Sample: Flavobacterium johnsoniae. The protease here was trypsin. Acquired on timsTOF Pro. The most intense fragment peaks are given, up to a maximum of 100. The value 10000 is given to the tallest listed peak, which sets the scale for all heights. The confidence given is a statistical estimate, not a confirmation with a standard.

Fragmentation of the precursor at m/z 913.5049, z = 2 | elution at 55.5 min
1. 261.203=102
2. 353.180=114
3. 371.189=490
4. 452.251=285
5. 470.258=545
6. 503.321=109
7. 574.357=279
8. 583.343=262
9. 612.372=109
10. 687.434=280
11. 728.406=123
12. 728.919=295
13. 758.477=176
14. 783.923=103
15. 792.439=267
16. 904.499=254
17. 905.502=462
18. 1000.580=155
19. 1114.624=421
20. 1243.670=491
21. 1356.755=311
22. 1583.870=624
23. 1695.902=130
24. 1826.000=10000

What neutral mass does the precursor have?
1824.995 Da [(m/z − 1.00728) × 2].

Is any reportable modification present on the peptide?
No, none to report.

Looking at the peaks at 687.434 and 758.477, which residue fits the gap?
The match is alanine (A): gap 71.043, residue mass 71.037.

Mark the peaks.
503.321 y4, 574.357 y5, 687.434 y6, 758.477 y7, 1000.580 y9, 1114.624 y10, 1243.670 y11, 1356.755 y12, 728.406 y13++, 1583.870 y14, 792.439 y14++, 371.189 b3, 470.258 b4, 583.343 b5, 783.923 b14++, 353.180 b3-H2O, 452.251 b4-H2O, 904.499 precursor-H2O++, 1826.000 precursor

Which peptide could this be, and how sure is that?
EIQVIENNQALADKLK
Confidence: almost certain
Other candidates: nothing close

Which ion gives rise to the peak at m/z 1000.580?
The peak at m/z 1000.580 comes from y9, that is, the last 9 residues (NQALADKLK), charge 1+.

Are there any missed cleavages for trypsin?
Count: 1. Location: after K14.

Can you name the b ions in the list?
b3, b4, b5 and b14.

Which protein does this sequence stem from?
Dipeptidyl-peptidase-4 (SAMN05444388_101522, A0A1M5GQZ5), residues 450 to 465.